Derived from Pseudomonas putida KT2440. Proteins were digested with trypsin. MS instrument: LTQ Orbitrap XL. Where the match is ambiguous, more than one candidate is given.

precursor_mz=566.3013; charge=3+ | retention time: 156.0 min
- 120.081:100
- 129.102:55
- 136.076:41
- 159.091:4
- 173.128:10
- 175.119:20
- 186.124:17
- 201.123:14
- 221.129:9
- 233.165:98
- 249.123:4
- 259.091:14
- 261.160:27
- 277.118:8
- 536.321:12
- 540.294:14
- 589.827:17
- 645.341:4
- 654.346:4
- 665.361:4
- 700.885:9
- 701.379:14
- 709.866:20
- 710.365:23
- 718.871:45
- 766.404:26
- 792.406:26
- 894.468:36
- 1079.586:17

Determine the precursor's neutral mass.
1695.882 Da, from (m/z − 1.00728) × 3.

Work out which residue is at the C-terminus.
R (arginine).

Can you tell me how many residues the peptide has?
14 residues long.

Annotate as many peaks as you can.
175.12  y1
536.32  y4
665.36  y5
766.40  y6
894.47  y7
1079.59  y9
540.29  y9^2+
589.83  y10^2+
654.35  y11^2+
718.87  y12^2+
792.41  y13^2+
261.16  b2
645.34  y11-H2O^2+
709.87  y12-H2O^2+
710.37  y12-NH3^2+
233.17  a2
186.12  internal-GK
221.13  internal-TF-CO
249.12  internal-TF
259.09  internal-EE
277.12  internal-FE
120.08  immonium F

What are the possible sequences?
LFEEVGKQTETFLR (prob. 99%)

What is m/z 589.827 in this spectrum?
m/z 589.827 = y10^2+; the last 10 residues (VGKQTETFLR), charge 2+.